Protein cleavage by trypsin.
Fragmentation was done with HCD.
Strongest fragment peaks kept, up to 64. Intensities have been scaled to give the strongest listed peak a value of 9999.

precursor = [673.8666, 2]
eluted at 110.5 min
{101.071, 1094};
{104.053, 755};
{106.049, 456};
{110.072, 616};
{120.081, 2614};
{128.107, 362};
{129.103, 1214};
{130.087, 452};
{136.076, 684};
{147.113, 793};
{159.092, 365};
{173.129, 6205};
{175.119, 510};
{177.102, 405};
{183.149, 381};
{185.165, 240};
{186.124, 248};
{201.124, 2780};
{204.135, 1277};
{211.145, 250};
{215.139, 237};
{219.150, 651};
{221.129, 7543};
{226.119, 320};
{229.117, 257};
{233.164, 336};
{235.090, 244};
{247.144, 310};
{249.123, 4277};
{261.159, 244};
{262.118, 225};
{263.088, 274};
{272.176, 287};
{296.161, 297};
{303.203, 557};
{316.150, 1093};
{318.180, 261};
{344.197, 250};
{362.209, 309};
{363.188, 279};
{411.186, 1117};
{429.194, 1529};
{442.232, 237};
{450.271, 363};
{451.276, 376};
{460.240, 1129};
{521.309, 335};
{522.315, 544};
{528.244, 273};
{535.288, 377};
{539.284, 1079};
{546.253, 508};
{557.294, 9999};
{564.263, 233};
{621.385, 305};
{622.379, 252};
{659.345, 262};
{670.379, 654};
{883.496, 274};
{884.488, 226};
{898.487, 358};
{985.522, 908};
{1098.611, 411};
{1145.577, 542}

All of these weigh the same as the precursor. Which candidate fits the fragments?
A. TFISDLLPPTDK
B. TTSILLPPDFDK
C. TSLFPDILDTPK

A, i.e. TFISDLLPPTDK. The counts of b and y ions that match are 11 for A, 1 for B and 3 for C.

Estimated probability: 99%
Peaks accounted for: y1+ +K 147.113, y3+ +TD 363.188, y4+ +P 460.240, y5+ +P 557.294, y6+ +L 670.379, y8+ +DL 898.487, y9+ +S 985.522, y10+ +I 1098.611, b2+ +TF 249.123, b3+ +I 362.209, b5+ +SD 564.263, y1-H2O+ 129.103, y1-NH3+ 130.087, y4-H2O+ 442.232, y5-H2O+ 539.284, b3-H2O+ 344.197, b5-H2O+ 546.253, b6-H2O+ 659.345, a2+ 221.129, internal IS-CO 173.129, internal LP-CO 183.149, internal IS 201.124, internal LP 211.145, internal DL 229.117, internal FI-CO 233.164, internal FI 261.159, internal PPT 296.161, internal ISD 316.150, internal PPTD 411.186, imm(F) 120.081